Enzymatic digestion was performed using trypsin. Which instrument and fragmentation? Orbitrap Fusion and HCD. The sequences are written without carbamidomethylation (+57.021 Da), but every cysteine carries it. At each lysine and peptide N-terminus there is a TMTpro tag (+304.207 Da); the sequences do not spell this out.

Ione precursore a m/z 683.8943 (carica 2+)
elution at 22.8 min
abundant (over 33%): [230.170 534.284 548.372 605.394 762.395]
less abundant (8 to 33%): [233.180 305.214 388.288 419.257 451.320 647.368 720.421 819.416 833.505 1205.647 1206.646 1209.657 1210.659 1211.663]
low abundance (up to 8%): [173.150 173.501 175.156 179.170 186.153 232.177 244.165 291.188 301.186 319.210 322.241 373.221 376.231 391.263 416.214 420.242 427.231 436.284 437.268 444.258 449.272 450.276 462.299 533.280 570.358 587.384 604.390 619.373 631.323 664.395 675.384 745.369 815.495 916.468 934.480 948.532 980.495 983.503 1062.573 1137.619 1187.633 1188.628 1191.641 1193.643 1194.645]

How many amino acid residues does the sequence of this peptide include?
7 amino acid residues.

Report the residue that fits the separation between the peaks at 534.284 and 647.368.
The difference is 113.084, which corresponds to leucine or isoleucine (L/I), residue mass 113.084.

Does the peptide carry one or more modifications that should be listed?
Nope.

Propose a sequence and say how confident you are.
{"NDLDGPK": 0.99}

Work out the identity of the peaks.
ion	m/z
intact tag	305.21
a1	391.26
b1	419.26
y1	451.32
b2	534.28
y2	548.37
y3-H2O	587.38
y3	605.39
a3	619.37
b3	647.37
precursor-NH3^2	675.38
y4	720.42
b4-NH3	745.37
b4	762.40
y5-H2O	815.50
b5	819.42
y5	833.51
b6	916.47
y6	948.53